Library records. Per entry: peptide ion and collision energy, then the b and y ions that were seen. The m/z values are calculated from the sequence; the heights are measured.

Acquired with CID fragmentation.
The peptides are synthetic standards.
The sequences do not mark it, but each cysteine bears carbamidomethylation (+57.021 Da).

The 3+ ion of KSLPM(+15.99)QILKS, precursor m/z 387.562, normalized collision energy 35
213.639 4 b4++
216.134 6 b2
230.660 6 y4++
234.145 17 y2
287.157 100 b5++
294.689 12 y5++
329.218 37 b3
347.229 95 y3
351.186 45 b6++
368.207 18 y6++
407.728 78 b7++
416.733 37 y7++
426.271 22 b4
460.313 52 y4
464.270 28 b8++
473.276 8 y8++
516.792 5 y9++
528.318 58 b9++
573.307 18 b5
588.372 61 y5
701.365 19 b6
814.449 5 b7
927.533 11 b8

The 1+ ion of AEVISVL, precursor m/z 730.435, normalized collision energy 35
300.155 8 b3
413.239 13 b4
431.286 6 y4
500.271 14 b5
530.355 4 y5
599.340 100 b6

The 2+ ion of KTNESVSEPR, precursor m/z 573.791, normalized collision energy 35
175.119 12 y1
230.150 2 b2
272.172 100 y2
294.161 2 y5++
337.677 10 y6++
373.688 7 b7++
401.214 86 y3
402.198 17 y7++
438.209 5 b8++
459.220 17 y8++
473.235 7 b4
486.735 17 b9++
488.246 29 y4
509.744 7 y9++
560.267 12 b5
587.315 7 y5
659.336 7 b6
674.347 29 y6
746.368 10 b7
803.389 17 y7
875.411 90 b8
917.432 33 y8
972.463 12 b9
1018.480 64 y9

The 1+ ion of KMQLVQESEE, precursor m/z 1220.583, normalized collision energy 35
388.201 3 b3
501.285 9 b4
600.354 47 b5
621.236 6 y5
720.305 3 y6
728.412 20 b6
833.389 4 y7
857.455 60 b7
944.487 40 b8
961.447 8 y8
1073.530 100 b9
1092.488 9 y9

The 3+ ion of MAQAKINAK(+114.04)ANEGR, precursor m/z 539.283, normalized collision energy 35
175.119 9 y1
203.085 12 b2
232.140 9 y2
331.143 13 b3
361.183 4 y3
394.704 10 y6++
402.181 7 b4
414.723 1 b8++
430.223 10 y7++
475.226 22 y4
487.244 7 y8++
530.276 12 b5
546.263 26 y5
571.311 7 b10++
607.834 23 y10++
628.332 3 b11++
643.360 100 b6
692.854 10 b12++
707.381 85 y12++
742.900 76 y13++
757.403 6 b7
788.401 3 y6
828.440 5 b8
859.438 1 y7

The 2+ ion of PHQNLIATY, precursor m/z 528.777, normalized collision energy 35
182.081 20 y1
235.119 3 b2
283.129 40 y2
352.198 3 b6++
354.166 38 y3
363.178 2 b3
387.716 15 b7++
438.240 54 b8++
467.250 12 y4
477.220 2 b4
580.334 1 y5
590.305 25 b5
694.377 1 y6
703.389 100 b6
774.426 55 b7
822.436 1 y7
875.473 22 b8

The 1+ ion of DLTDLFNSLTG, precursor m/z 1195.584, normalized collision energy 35
491.246 1 y5
558.277 4 b5
638.314 7 y6
705.345 14 b6
751.398 6 y7
819.388 11 b7
866.425 3 y8
906.420 41 b8
967.473 4 y9
1019.504 100 b9
1080.557 1 y10
1120.552 93 b10

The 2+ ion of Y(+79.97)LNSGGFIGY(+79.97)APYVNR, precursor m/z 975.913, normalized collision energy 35
289.162 3 y2
357.121 3 b2
388.230 7 y3
471.164 1 b3
551.294 4 y4
558.196 5 b4
615.217 3 b5
640.297 1 y10++
648.346 87 y5
668.808 2 y11++
672.239 2 b6
697.319 2 y12++
719.383 50 y6
740.835 3 y13++
797.856 9 y14++
819.307 14 b7
854.398 4 y15++
932.391 45 b8
962.413 14 y7
989.413 4 b9
1019.435 100 y8
1132.519 30 y9
1232.443 23 b10
1279.587 6 y10
1303.480 54 b11
1336.609 9 y11
1393.630 9 y12
1400.532 1 b12
1480.662 9 y13
1563.596 7 b13
1662.664 13 b14
1707.789 1 y15
1776.707 5 b15

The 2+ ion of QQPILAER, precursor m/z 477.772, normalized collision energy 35
175.119 6 y1
244.645 1 y4++
257.124 15 b2
304.162 23 y2
349.713 100 y6++
354.177 2 b3
375.199 60 y3
413.743 2 y7++
488.283 55 y4
580.345 2 b5
601.367 3 y5
651.382 2 b6
698.420 71 y6
780.425 1 b7
826.478 2 y7

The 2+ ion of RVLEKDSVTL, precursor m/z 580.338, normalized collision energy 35
233.150 44 y2
256.177 8 b2
369.261 40 b3
371.216 34 b6++
414.732 10 b7++
419.250 4 y4
464.267 30 b8++
498.303 70 b4
502.287 8 y9++
514.790 100 b9++
534.277 8 y5
626.398 34 b5
662.372 10 y6
741.425 56 b6
791.415 2 y7
828.457 14 b7
904.499 2 y8
927.526 70 b8
1003.567 4 y9
1028.573 4 b9

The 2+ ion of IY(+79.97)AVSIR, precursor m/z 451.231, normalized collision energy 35
175.119 7 y1
288.203 5 y2
357.121 53 b2
375.235 48 y3
394.689 1 y6++
428.158 26 b3
474.303 17 y4
527.227 17 b4
545.341 100 y5
614.259 2 b5
727.343 2 b6
788.370 42 y6